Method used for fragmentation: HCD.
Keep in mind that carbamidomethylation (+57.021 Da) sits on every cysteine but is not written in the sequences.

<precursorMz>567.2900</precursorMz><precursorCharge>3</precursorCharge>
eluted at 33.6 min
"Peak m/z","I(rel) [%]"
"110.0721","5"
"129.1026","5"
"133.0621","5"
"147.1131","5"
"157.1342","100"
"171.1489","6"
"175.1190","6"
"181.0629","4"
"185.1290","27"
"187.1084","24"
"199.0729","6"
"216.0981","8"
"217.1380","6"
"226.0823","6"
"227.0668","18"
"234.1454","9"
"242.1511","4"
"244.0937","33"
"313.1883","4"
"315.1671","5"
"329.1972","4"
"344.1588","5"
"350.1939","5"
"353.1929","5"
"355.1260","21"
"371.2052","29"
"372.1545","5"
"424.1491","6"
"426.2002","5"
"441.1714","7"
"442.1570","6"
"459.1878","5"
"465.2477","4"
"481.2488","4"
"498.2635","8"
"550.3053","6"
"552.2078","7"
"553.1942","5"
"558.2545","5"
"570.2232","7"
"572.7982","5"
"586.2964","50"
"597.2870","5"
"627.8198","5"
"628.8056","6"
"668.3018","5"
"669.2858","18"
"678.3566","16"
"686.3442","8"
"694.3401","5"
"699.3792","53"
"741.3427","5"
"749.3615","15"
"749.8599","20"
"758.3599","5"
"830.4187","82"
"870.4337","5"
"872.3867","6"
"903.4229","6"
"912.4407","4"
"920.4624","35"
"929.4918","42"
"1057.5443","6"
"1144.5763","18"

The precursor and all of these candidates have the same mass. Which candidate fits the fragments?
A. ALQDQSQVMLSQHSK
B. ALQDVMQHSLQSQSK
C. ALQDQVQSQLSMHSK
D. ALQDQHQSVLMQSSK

A.

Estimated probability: 0.99
Peaks accounted for:
110.0721 Imm-H
129.1026 y1-H2O
147.1131 y1
157.1342 a2
185.1290 b2
216.0981 int(QS)
234.1454 y2
242.1511 int(LQ)
244.0937 int(QD)
313.1883 b3
315.1671 int(SQV)
344.1588 int(QSQ)
350.1939 y6++
353.1929 y3-H2O
371.2052 y3
372.1545 int(QDQ)
459.1878 int(QDQS)
465.2477 y8++
481.2488 y4-H2O
572.7982 y10++
586.2964 y5
627.8198 y11-H2O++
694.3401 y12++
699.3792 y6
749.3615 y13-H2O++
749.8599 y13-NH3++
758.3599 y13++
830.4187 y7
870.4337 b8
929.4918 y8
1057.5443 y9
1144.5763 y10